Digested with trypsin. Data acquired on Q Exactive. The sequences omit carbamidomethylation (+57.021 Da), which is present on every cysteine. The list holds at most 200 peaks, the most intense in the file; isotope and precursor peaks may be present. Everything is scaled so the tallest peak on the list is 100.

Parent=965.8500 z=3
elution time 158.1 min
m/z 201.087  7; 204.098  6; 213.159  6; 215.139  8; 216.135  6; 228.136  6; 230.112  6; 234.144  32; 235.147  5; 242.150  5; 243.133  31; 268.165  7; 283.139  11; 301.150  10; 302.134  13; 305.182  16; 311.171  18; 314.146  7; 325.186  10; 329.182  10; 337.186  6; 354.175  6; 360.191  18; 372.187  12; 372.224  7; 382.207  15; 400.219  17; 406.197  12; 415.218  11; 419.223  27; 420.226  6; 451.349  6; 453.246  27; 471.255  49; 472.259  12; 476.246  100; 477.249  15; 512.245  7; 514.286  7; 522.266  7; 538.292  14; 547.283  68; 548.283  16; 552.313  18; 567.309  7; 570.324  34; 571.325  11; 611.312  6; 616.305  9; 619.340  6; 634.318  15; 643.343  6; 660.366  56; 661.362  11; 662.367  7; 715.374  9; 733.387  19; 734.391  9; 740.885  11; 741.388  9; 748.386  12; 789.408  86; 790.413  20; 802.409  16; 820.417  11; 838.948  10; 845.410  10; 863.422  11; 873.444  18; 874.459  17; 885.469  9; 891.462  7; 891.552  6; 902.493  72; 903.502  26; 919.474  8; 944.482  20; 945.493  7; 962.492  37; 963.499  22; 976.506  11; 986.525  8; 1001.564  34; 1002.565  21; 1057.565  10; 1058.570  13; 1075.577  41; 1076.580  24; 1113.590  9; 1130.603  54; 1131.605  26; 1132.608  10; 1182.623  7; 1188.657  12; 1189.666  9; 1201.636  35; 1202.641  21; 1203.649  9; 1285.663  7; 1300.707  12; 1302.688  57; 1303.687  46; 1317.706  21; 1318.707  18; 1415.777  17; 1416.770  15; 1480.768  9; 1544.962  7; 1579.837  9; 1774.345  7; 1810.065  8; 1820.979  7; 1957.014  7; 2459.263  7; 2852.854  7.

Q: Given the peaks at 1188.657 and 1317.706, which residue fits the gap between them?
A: Subtraction gives 129.049, which matches the residue mass of glutamate (E) (129.043).

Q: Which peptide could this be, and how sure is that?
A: VGATAAVYSAAILEYLTAEVLELAGNASK
Estimated confidence: 99%

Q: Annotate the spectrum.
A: 234.14 [y_2 +SK], 305.18 [y_3 +A], 419.22 [y_4 +N], 476.25 [y_5 +G], 547.28 [y_6 +A], 660.37 [y_7 +L], 789.41 [y_8 +E], 902.49 [y_9 +L], 1001.56 [y_10 +V], 1130.60 [y_11 +E], 1201.64 [y_12 +A], 1302.69 [y_13 +T], 1415.78 [y_14 +L], 228.14 [b_3 +VGA], 329.18 [b_4 +T], 400.22 [b_5 +A], 471.26 [b_6 +A], 570.32 [b_7 +V], 733.39 [b_8 +Y], 820.42 [b_9 +S], 891.46 [b_10 +A], 962.49 [b_11 +A], 1075.58 [b_12 +I], 1188.66 [b_13 +L], 1317.71 [b_14 +E], 1480.77 [b_15 +Y], 216.14 [y_2-H2O], 230.11 [y_5-NH3++], 643.34 [y_7-NH3], 885.47 [y_9-NH3], 1285.66 [y_13-NH3], 311.17 [b_4-H2O], 382.21 [b_5-H2O], 453.25 [b_6-H2O], 552.31 [b_7-H2O], 715.37 [b_8-H2O], 802.41 [b_9-H2O], 873.44 [b_10-H2O], 944.48 [b_11-H2O], 1057.57 [b_12-H2O], 372.22 [a_5], 201.09 [int(AE)], 213.16 [int(VL)], 215.14 [int(LT)], 242.15 [int(AAV)], 243.13 [int(LE)], 301.15 [int(GATA)], 302.13 [int(TAE)], 314.15 [int(AGNA)], 406.20 [int(LEY)], 415.22 [int(LTAE)], 235.15 [y_2 M+1], 420.23 [y_4 M+1], 472.26 [b_6 M+1], 477.25 [y_5 M+1], 548.28 [y_6 M+1], 571.33 [b_7 M+1], 734.39 [b_8 M+1], 790.41 [y_8 M+1], 903.50 [y_9 M+1], 945.49 [b_11-H2O M+1], 963.50 [b_11 M+1], 1002.57 [y_10 M+1], 1058.57 [b_12-H2O M+1], 1076.58 [b_12 M+1], 1131.61 [y_11 M+1], 1132.61 [y_11 M+2], 1189.67 [b_13 M+1], 1202.64 [y_12 M+1], 1203.65 [y_12 M+2], 1303.69 [y_13 M+1], 1318.71 [b_14 M+1], 1416.77 [y_14 M+1]

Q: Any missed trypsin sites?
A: None.